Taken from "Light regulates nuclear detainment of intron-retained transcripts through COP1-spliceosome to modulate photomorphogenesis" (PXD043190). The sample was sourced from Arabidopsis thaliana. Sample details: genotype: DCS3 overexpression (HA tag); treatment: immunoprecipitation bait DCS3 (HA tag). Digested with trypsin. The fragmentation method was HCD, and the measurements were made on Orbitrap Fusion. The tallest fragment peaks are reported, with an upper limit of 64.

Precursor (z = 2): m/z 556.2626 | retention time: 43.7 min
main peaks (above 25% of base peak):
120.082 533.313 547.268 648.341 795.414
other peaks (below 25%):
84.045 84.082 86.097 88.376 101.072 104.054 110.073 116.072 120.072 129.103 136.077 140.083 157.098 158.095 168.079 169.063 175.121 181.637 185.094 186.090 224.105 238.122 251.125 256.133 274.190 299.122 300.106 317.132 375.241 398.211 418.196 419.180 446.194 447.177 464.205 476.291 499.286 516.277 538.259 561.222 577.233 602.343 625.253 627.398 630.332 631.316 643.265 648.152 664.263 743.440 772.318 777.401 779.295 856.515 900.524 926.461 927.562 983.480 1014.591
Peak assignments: 648.34: y6; 120.08: imm. F; 547.27: precursor-18^2; 795.41: y7; 533.31: y5; 168.08: b2-18; 186.09: b2; 317.13: b3; 104.05: imm. M; 175.12: y1; 561.22: b5-18; 300.11: b3-17; 926.46: y8; 84.05: imm. Q-17; 983.48: y9; 630.33: y6-18; 158.10: a2; 398.21: y7^2; 631.32: y6-17; 476.29: y4; 299.12: b3-18; 101.07: a1; 446.19: b4-18; 375.24: y3; 777.40: y7-18; 169.06: b2-17; 274.19: y2; 464.21: b4; 447.18: b4-17
Sequences that fit:
1) QGMFN(+0.98)GTTVR (confidence 99%)
Modified residues: deamidation on N5; Calculated monoisotopic mass: 1110.5128 Da; Precursor error: -1.9 ppm; Matched intensity: 80%; Order not fixed by the main ion series: none